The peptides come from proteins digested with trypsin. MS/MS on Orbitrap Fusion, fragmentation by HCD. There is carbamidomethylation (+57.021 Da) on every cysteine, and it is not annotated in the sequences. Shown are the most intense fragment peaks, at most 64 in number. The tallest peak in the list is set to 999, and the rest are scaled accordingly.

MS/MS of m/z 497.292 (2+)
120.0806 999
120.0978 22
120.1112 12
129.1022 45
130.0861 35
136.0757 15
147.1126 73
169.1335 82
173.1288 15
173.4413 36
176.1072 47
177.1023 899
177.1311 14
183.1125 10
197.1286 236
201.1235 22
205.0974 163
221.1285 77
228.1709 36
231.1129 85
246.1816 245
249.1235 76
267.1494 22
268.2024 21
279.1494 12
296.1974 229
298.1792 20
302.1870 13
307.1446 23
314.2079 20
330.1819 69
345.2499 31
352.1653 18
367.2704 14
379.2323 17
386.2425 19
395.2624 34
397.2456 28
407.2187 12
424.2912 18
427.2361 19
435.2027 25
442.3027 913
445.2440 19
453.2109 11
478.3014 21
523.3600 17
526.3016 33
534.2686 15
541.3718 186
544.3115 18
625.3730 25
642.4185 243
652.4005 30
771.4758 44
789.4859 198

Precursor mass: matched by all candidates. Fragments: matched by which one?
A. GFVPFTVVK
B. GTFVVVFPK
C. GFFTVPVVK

Answer: C
For the b and y ions, the match counts are 5 for A, 1 for B and 10 for C.

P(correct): 99%
Explained peaks:
y1: 147.1126
y2: 246.1816
y3: 345.2499
y4: 442.3027
y5: 541.3718
y6: 642.4185
y7: 789.4859
b2: 205.0974
b3: 352.1653
b4: 453.2109
y1-H2O: 129.1022
y1-NH3: 130.0861
y2-H2O: 228.1709
y4-H2O: 424.2912
y7-H2O: 771.4758
y7-H2O(2+): 386.2425
b4-H2O: 435.2027
b5-H2O: 534.2686
a2: 177.1023
internal VP-CO: 169.1335
internal TV-CO: 173.1288
internal TV-H2O: 183.1125
internal VP: 197.1286
internal TV: 201.1235
internal FT-CO: 221.1285
internal FT-H2O: 231.1129
internal FT: 249.1235
internal VPV: 296.1974
internal VPVV: 395.2624
internal TVPV: 397.2456
internal FTVP: 445.2440
immonium F: 120.0806